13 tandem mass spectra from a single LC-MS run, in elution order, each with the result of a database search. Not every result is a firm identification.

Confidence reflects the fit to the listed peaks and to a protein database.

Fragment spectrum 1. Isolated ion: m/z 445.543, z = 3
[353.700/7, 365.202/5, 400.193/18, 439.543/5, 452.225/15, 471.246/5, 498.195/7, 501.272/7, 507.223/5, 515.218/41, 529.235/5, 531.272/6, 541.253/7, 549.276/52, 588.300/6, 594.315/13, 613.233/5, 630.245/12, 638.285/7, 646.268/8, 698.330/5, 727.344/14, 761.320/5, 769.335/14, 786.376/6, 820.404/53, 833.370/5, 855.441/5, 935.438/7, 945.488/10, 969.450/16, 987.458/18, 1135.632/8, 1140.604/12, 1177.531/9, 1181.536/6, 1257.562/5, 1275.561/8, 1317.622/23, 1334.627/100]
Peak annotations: y3 +SW(+3.99)R (452.225) | y4 +P (549.276) | y6 +DR (820.404) | y7 +D (935.438) | b4 (400.193) | b5 +D (515.218) | b6 +D (630.245) | y4-H2O (531.272) | b5-NH3 (498.195) | precursor-H2O^3 (439.543)
First choice: RGADDDRPSW(+3.99)R
Reliability: 85%
Calculated monoisotopic mass: 1333.6123 Da; Cleavages seen: 5 of 10; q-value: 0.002; Protein match: Eukaryotic translation initiation factor 3 subunit A (EIF3A, Q14152); Observed mass: 1333.607 Da

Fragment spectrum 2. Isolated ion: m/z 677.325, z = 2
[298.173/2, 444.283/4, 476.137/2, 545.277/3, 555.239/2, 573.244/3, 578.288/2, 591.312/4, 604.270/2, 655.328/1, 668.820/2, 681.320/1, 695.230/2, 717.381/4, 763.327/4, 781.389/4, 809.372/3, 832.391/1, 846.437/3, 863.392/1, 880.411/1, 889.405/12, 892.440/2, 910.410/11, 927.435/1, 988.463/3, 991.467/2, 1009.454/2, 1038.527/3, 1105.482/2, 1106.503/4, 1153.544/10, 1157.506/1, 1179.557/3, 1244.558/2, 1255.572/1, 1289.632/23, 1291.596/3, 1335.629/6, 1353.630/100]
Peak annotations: y4 (444.283) | y5 +M(+15.99) (591.312) | y6 +W(+3.99) (781.389) | y8 +KE (1038.527) | y9 +D (1153.544) | b5 (573.244) | b6 +W(+3.99) (763.327) | b9 +M(+15.99)PV (1106.503) | b10^2 +T (604.270) | y7-CH4SO (846.437) | y7-H2O (892.440) | b5-H2O (555.239) | precursor-NH3^2 (668.820) | precursor (1353.630)
First choice: AEDKEW(+3.99)M(+15.99)PVTK
Reliability: 90%
Calculated monoisotopic mass: 1352.6282 Da; Cleavages seen: 7 of 10; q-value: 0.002; Protein match: Small ribosomal subunit protein uS5 (RPS2, P15880); Observed mass: 1352.635 Da

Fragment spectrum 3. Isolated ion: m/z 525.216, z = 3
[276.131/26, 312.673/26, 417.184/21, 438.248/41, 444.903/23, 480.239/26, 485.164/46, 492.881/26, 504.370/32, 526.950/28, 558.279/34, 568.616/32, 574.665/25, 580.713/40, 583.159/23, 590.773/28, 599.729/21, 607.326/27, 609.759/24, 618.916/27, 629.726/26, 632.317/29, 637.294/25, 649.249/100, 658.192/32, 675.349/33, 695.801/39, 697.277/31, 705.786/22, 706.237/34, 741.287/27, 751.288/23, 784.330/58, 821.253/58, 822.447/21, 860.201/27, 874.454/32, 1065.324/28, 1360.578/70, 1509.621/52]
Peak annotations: y5^2 (312.673) | y10^2 (649.249) | y11^2 +L (705.786) | b5 (706.237) | b6 +D (821.253) | b8 +ED (1065.324) | y11-NH3^2 (697.277)
First choice: YLM(+15.99)EEDEDAYKK plus an aluminium ion in place of three protons (+23.958 Da), site not determined
Reliability: 90%
Protein match: Large ribosomal subunit protein uL18 (RPL5, P46777); Observed mass: 1572.626 Da

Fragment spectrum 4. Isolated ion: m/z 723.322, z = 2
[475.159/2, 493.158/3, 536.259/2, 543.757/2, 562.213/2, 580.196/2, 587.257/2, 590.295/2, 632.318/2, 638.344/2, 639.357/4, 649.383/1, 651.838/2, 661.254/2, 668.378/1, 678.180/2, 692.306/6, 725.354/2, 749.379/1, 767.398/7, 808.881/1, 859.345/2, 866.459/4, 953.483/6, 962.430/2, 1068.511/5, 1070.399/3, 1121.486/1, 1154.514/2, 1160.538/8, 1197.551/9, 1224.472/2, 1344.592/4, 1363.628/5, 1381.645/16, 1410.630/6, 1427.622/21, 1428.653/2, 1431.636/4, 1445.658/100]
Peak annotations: y5 (638.344) | y6 +E (767.398) | y7 +V (866.459) | y8 +S (953.483) | y9 +D (1068.511) | y10 +Q(+0.98) (1197.551) | y11 +M(+15.99) (1344.592) | b4 (493.158) | b5 +S (580.196) | b9 (1070.399) | y6-H2O (749.379) | b6-H2O (661.254)
First choice: TM(+15.99)Q(+0.98)DSVEDFKTK
Reliability: 99%
Calculated monoisotopic mass: 1444.6392 Da; Cleavages seen: 8 of 11; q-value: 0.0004; Protein match: Keratin, type II cytoskeletal 4 (KRT4, P19013); Observed mass: 1444.629 Da

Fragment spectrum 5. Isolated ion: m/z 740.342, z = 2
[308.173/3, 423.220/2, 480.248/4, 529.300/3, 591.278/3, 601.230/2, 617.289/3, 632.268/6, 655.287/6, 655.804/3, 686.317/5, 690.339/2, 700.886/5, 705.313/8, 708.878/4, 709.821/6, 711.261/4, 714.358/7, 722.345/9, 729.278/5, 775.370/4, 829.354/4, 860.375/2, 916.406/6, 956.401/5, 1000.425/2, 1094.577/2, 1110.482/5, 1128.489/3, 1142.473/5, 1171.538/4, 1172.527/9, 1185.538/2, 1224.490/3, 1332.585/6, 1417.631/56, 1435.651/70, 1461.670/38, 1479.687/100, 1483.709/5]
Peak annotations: y3 +EFK (423.220) | y4 +G (480.248) | y6 +NQ (722.345) | y10 (1172.527) | y11^2 +H (655.287) | b3 +LGH (308.173) | b9 (1000.425) | y5-NH3 (591.278) | y6-NH3 (705.313)
First choice: LGHPDTLNQGEFK plus an aluminium ion in place of three protons (+23.958 Da), site not determined
Reliability: 40%
Observed mass: 1478.669 Da

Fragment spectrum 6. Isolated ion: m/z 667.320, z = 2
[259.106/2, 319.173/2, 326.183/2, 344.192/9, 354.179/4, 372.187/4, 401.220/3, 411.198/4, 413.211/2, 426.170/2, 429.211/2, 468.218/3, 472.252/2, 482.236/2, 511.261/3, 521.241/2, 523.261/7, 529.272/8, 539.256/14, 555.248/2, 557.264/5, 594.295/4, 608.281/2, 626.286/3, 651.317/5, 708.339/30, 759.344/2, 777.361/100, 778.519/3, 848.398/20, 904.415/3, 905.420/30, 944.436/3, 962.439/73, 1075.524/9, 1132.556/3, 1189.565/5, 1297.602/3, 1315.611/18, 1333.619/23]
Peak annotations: y3 +SGR (319.173) | y8 (905.420) | y9 +G (962.439) | y10 +L (1075.524) | y11 +G (1132.556) | b3 +NSG (259.106) | b4 +L (372.187) | b5 +G (429.211) | y9-H2O (944.436) | y10-H2O^2 (529.272) | b4-H2O (354.179) | b5-H2O (411.198) | a4 (344.192)
First choice: NSGLGENETLSGR
Reliability: 90%
Calculated monoisotopic mass: 1332.6270 Da; Cleavages seen: 5 of 12; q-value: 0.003; Protein match: Stabilin-2 (STAB2, Q8WWQ8); Observed mass: 1332.625 Da

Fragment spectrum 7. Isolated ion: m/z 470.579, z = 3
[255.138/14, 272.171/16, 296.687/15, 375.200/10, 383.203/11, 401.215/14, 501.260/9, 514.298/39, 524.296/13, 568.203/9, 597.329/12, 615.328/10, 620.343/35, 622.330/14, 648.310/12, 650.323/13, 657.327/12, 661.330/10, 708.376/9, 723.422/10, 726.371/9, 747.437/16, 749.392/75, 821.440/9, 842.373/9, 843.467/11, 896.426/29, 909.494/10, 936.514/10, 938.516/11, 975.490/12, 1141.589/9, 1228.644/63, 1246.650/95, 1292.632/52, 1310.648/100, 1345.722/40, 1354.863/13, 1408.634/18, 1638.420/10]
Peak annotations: y2 +PR (272.171) | y3 +E (401.215) | y4 +I (514.298) | y5 +M(+15.99) (661.330) | y11 (1310.648) | b7 (749.392) | b7^2 (375.200) | b8 +M(+15.99) (896.426) | y3-H2O (383.203) | y6-CH4SO (726.371) | y8-CH4SO (936.514) | y11-CH4SO (1246.650) | y11-H2O (1292.632)
First choice: VN(-17.03)GRPLEM(+15.99)IEPR
Reliability: 65%
Observed mass: 1408.715 Da

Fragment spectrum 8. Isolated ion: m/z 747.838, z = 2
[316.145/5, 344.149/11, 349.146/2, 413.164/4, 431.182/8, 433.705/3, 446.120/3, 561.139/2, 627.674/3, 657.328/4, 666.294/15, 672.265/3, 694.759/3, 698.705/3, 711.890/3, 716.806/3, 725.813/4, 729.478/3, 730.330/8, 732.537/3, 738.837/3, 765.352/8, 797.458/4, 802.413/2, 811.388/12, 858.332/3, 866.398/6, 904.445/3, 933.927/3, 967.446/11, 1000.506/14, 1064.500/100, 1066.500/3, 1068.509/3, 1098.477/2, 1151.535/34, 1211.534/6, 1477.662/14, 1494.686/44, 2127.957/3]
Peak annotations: y6 (666.294) | y7 +V (765.352) | y8 +T (866.398) | y8^2 (433.705) | y9 +T (967.446) | y10 +P (1064.500) | y11 +S (1151.535) | b3 +N(+0.98)DL (344.149) | b4 +S (431.182) | b7 +PTT (730.330) | y10-CH4SO (1000.506) | b4-H2O (413.164) | b8-H2O (811.388) | a3 (316.145) | precursor-H2O^2 (738.837)
First choice: N(+0.98)DLSPTTVM(+15.99)SEGAR
Reliability: 85%
Calculated monoisotopic mass: 1493.6668 Da; Cleavages seen: 6 of 13; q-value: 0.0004; Protein match: Flavin reductase (NADPH) (BLVRB, P30043); Observed mass: 1493.661 Da

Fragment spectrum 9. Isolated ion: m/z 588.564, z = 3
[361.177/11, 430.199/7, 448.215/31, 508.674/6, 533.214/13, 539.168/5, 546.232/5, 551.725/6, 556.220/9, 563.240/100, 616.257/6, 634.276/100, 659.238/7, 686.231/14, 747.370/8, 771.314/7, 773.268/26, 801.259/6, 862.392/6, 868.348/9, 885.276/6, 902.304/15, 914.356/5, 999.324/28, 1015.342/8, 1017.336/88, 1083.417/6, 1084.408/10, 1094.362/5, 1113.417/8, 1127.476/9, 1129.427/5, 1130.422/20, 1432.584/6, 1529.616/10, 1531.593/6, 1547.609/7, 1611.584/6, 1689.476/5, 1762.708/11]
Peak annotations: y3 +DAR (361.177) | y4 +S (448.215) | y5 +D (563.240) | y6 +A (634.276) | y7 +L (747.370) | y8 +D (862.392) | y10 +NE(+23.96) (1129.427) | y13 +FGV (1432.584) | y14 +D (1547.609) | b8 (902.304) | b9 +D (1017.336) | b10 +L (1130.422) | y4-H2O (430.199) | y6-H2O (616.257) | y10-H2O^2 (556.220) | y14-H2O (1529.616) | b8-NH3 (885.276) | b9-H2O (999.324)
First choice: SEDFGVNEDLADSDAR with an aluminium ion in place of three protons (+23.958 Da); the site is not settled
Reliability: 90%
Protein match: Annexin A1 (ANXA1, P04083); Observed mass: 1762.670 Da

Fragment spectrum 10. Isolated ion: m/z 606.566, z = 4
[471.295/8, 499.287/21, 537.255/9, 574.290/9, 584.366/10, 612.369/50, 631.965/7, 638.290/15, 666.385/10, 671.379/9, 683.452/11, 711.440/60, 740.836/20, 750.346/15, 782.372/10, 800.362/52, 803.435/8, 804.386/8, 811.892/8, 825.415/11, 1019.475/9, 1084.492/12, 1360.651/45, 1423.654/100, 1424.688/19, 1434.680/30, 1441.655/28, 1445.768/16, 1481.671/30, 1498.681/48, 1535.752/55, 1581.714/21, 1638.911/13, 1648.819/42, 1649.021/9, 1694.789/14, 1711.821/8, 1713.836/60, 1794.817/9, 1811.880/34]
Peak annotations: y5 (638.290) | y12 (1441.655) | y13 +G (1498.681) | y14^2 +T (800.362) | y16 +VL (1811.880) | b5 (499.287) | b6 +I (612.369) | b7 +V (711.440) | b16 (1638.911) | y5-CH4SO (574.290) | y12-H2O (1423.654) | y13-CH4SO (1434.680) | y13-NH3 (1481.671) | y13-H2O^2 (740.836) | y14-H2O (1581.714) | y15-CH4SO (1648.819) | y15-H2O (1694.789)
First choice: KGDVVIVLTGWRP(+15.99)GSGFTNTM(+15.99)R
Reliability: 30%
Lower-ranked matches: KGDVVIVLTGW(+15.99)RPGSGFTNTM(+15.99)R (10%)
Localization is not certain.
Observed mass: 2422.235 Da

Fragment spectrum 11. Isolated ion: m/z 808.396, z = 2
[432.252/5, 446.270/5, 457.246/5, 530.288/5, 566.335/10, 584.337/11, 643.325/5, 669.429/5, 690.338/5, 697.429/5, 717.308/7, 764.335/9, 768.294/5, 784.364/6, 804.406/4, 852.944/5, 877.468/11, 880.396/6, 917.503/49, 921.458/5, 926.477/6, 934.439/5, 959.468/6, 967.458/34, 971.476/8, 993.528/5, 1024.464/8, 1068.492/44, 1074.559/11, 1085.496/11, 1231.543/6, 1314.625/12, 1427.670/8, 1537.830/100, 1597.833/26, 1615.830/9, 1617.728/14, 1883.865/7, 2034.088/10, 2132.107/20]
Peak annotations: y4 (446.270) | y6 +ED (690.338) | y8 +SW(+3.99) (967.458) | y9 +T (1068.492) | y10 +Y (1231.543) | b8 (926.477) | y12-H2O (1427.670) | b5-H2O (530.288)
First choice: GLLTYTSW(+3.99)EDALSR
Reliability: 40%
Observed mass: 1614.777 Da

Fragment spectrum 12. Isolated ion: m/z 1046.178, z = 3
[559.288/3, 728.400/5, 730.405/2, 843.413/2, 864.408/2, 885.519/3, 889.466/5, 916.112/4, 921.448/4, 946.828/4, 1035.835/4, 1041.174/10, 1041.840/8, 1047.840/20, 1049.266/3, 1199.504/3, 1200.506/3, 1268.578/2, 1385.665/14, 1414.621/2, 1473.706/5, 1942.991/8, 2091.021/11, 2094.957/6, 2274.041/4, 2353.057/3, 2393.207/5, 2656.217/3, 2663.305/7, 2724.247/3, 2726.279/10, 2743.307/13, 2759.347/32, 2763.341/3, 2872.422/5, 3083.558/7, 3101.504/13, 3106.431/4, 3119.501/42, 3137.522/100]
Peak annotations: y5 (559.288) | y27 (2759.347) | y28 +L (2872.422) | b7 (728.400) | b8 +D (843.413)
First choice: YTLPPGVDPTQVSSSLSPEGTLTVEAPM(+15.99)PK with a sodium ion in place of a proton (+21.982 Da) (unlocalised)
Reliability: 30%
Observed mass: 3135.512 Da

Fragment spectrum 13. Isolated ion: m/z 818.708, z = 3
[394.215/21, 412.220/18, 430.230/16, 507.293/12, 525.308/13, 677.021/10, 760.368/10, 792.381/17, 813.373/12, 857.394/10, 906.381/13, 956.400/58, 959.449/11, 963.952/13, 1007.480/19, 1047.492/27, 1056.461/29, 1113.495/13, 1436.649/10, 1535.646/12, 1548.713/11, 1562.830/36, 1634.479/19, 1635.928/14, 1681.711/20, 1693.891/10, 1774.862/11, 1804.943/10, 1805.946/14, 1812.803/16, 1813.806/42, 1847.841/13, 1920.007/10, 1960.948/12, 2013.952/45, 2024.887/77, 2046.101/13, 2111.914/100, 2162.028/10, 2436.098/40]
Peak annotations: y15 (1681.711) | y17^2 +TE (956.400) | y18 +I (2024.887) | y19 +S (2111.914) | y19^2 (1056.461) | b5 (430.230) | y18-H3PO4^2 (963.952) | y19-H3PO4 (2013.952) | y19-H3PO4^2 (1007.480) | b5-H2O (412.220)
First choice: AGTLSITEFADM(+15.99)LSGNAGGFRS(+79.97)R
Reliability: 30%
Lower-ranked matches: AGTLSITEFADM(+15.99)LS(+79.97)GNAGGFRSR (25%)
Localization is not certain.
Observed mass: 2453.102 Da

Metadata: Source species: Homo sapiens. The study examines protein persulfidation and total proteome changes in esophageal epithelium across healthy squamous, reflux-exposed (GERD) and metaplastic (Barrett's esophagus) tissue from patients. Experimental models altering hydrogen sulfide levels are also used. Digestion of the proteins employed trypsin. These spectra were measured on timsTOF Pro 2.